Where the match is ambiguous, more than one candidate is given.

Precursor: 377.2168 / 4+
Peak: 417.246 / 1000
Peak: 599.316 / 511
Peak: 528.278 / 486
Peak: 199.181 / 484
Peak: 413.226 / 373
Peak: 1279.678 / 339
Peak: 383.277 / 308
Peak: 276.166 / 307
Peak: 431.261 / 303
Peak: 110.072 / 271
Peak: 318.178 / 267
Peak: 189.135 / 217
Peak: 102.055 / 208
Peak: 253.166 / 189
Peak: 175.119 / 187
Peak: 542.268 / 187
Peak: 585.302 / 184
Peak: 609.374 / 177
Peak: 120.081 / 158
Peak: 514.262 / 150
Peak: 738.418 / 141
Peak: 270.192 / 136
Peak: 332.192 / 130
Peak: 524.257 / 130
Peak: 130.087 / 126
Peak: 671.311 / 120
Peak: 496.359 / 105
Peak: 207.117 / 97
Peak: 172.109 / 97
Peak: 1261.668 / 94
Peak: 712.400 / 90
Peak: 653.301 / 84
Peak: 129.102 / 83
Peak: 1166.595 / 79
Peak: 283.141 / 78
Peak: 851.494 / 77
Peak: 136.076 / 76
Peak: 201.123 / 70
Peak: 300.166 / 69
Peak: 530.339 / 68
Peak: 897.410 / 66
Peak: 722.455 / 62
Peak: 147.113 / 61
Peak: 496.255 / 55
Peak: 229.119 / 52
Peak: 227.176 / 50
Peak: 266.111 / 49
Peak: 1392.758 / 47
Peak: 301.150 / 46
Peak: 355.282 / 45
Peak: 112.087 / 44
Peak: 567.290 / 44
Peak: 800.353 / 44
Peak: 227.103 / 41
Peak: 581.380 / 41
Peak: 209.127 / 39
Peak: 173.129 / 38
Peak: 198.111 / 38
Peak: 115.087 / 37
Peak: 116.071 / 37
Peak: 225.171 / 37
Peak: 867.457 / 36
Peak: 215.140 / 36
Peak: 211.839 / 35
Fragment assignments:
y1+ +R	175.12
y2+ +T	276.17
y3+ +H	413.23
y3++	207.12
y4+ +E	542.27
y5+ +E	671.31
y6+ +E	800.35
y7+ +P	897.41
y9+ +RL	1166.60
y10+ +I	1279.68
y11+ +I	1392.76
b2+ +LI	227.18
b4+ +IR	496.36
y3-H2O++	198.11
y4-H2O+	524.26
y5-H2O+	653.30
y10-H2O+	1261.67
a2+	199.18
int(IIR)	383.28
immonium E	102.06
immonium H	110.07
immonium R-NH3	112.09
Proposed peptides:
1) LIIRLPEEEHTR	high, 99%
Calculated mass: 1504.8362 Da
Matched intensity: 39%
Organism: Bacillus subtilis
Measured neutral mass: 1504.838 Da

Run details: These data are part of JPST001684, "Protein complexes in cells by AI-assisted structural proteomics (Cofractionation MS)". Organism: Bacillus subtilis subsp. subtilis str. 168. Proteins were cut into peptides with trypsin. Measurements were performed with Q Exactive as the instrument.